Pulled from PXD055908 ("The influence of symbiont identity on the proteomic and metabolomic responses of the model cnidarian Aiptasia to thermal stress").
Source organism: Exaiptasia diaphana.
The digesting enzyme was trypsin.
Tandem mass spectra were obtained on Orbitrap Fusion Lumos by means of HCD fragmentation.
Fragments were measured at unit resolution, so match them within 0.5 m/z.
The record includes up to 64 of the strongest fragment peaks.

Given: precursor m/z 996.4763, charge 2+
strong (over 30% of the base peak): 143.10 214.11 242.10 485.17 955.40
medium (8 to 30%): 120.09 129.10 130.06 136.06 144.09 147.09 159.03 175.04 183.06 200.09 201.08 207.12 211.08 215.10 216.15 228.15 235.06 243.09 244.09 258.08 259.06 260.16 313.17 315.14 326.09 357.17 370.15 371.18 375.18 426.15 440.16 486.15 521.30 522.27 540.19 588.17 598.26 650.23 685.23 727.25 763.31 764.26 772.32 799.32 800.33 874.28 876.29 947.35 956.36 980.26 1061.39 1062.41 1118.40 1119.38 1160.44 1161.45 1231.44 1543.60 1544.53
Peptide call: [+57.0215]-IAQDLEM[+15.9949]YGVNYFDIK [leaning]
Peak identities:
120.09  imm(F)
129.10  y1-18
136.06  imm(Y)
143.10  a1
147.09  y1
214.11  a2
242.10  b2
260.16  y2
357.17  y3-18
370.15  b3
375.18  y3
485.17  b4
486.15  b4+i
522.27  y4
598.26  b5
685.23  y5
727.25  b6
799.32  y6
800.33  y6+i
874.28  b7
955.40  y8
956.36  y8+i
1118.40  y9
1119.38  y9+i